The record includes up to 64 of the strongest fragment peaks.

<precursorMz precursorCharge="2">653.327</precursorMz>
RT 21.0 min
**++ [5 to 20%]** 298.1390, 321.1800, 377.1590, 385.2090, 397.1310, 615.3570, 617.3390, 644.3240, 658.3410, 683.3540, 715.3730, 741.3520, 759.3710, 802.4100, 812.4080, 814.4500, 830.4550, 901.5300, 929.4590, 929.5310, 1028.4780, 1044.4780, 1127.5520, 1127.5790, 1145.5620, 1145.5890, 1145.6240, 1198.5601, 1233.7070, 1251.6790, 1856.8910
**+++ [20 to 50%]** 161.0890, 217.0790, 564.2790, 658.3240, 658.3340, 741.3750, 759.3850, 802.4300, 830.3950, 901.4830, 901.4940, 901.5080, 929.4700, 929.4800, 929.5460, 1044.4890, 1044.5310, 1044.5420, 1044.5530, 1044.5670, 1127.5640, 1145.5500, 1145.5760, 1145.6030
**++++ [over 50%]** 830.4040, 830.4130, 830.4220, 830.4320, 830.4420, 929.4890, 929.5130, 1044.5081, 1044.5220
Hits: {"DLRSWTAVDTAA": "very strong, 99%"}
Matched intensity: 26%; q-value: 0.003
Assigned peaks: y_2 161.0890; y_4 377.1590; b_3 385.2090; b_5 658.3340; b_6 759.3850; b_7 830.4130; b_8 929.4800; b_9 1044.5081; b_10 1145.5620; b_6-H2O 741.3750; b_7-H2O 812.4080; b_10-H2O 1127.5520; b_10-H2O(2+) 564.2790; b_11-H2O 1198.5601; a_7 802.4100; a_8 901.4830; precursor-H2O(2+) 644.3240

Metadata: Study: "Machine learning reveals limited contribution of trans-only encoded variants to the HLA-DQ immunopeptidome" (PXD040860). This one is from Homo sapiens. Recorded for this sample: run type: fraction series; strain: IHW09060; material: HLA-homozygous B lymphoblastoid cells; medium: RPMI with 15% fetal bovine serum and sodium pyruvate; extract: HLA-DQ-bound peptides (SPVL3 antibody affinity eluate); fraction: RP-HPLC fraction 21. Digestion protocol: none (no protease). Analysis was carried out on TripleTOF 5600.